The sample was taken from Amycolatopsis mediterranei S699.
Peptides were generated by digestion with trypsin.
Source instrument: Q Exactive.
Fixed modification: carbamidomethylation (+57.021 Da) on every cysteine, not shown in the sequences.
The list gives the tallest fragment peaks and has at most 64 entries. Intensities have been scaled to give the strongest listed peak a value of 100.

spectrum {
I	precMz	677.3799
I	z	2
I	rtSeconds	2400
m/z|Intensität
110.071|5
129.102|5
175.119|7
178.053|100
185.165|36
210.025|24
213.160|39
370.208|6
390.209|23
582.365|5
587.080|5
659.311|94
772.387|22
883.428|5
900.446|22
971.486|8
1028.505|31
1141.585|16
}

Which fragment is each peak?
175.119 is y1+, 390.209 is y4+, 659.311 is y7+, 772.387 is y8+, 900.446 is y9+, 971.486 is y10+, 1028.505 is y11+, 1141.585 is y12+, 213.160 is b2+, 582.365 is b6+, 883.428 is y9-NH3+, 185.165 is a2+, 370.208 is int. LGAQ

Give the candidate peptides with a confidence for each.
VLLGAQLPGDSGAR (secure)

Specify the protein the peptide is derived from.
Amino acid adenylation and esterase domain-containing protein (RAM_32015, A0A9R0UBJ5), residues 876 to 889.

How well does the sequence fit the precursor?
Against the calculated m/z of 677.3779, the error is +3.0 ppm.

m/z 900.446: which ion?
The ion at m/z 900.446 is y9+, corresponding to the last 9 residues (QLPGDSGAR), charge 1+.